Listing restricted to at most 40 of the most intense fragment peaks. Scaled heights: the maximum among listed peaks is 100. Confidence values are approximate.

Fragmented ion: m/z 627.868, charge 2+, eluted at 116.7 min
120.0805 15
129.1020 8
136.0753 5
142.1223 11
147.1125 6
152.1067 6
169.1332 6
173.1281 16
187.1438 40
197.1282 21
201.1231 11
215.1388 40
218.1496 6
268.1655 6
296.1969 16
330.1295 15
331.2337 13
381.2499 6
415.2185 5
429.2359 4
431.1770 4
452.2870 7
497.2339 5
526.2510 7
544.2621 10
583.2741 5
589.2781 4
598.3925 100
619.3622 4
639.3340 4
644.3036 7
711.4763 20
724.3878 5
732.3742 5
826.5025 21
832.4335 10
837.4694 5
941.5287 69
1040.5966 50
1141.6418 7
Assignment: LTVDDIPGILAK, 99%
Modifications: none; Elemental formula: C57H99N13O18; Monoisotopic mass: 1253.7231 Da; Share of listed intensity explained: 81%; Backbone bonds with an ion: 9 of 11
Identified fragments: y6 598.3925, y9 941.5287, y10 1040.5966, a2 187.1438, b2 215.1388, b2-H2O 197.1282, y8 826.5025, y7 711.4763, b3-H2O 296.1969, internal VDD 330.1295, y3 331.2337, y2-NH3 201.1231, b5 544.2621, y1-H2O 129.1020, y11 1141.6418, b5-H2O 526.2510, internal PGILA 452.2870, y1 147.1125, internal IPG 268.1655, internal IPGI 381.2499, y2 218.1496, b4 429.2359, internal TVDD 431.1770, b6-H2O 639.3340

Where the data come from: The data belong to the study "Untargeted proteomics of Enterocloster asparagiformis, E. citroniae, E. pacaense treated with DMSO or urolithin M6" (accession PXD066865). Sample conditions: material: cell lysate; treatment: vehicle (DMSO); time: 4 h. Proteins were digested with trypsin. Run on Orbitrap Fusion.